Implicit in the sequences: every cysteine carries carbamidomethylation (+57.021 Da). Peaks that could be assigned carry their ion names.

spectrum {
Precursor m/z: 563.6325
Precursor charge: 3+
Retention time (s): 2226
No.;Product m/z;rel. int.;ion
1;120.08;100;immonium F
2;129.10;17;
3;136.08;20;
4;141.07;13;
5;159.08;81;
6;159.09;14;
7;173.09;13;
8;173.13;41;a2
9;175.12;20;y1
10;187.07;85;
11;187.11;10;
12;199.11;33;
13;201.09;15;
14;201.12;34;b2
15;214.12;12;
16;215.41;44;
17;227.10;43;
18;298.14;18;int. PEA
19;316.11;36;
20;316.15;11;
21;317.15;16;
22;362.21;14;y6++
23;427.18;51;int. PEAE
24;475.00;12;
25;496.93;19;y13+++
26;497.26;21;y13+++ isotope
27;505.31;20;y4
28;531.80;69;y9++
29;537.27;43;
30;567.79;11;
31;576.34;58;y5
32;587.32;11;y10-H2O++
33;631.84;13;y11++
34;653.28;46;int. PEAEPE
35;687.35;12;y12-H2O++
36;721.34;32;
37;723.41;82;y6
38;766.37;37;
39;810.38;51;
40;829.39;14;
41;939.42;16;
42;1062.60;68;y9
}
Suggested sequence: LSPEAEPEIFATTKR (99%)
Elemental formula: C75H121N19O25
Theoretical neutral mass: 1687.8781 Da
Order taken from the database: L1-S2, P3-E4, A5-E6, P7-I9, T12-K14

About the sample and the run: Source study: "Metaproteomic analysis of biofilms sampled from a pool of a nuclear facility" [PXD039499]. Conditions of this sample: organism: biofilm bacterial community (Sphingomonas, Caulobacter, Acidovorax); material: biofilm scraped from pool wall; setting: storage pool for radioactive materials in a nuclear facility. Peptides were produced with trypsin as the protease. Tandem mass spectra were obtained on Q Exactive HF.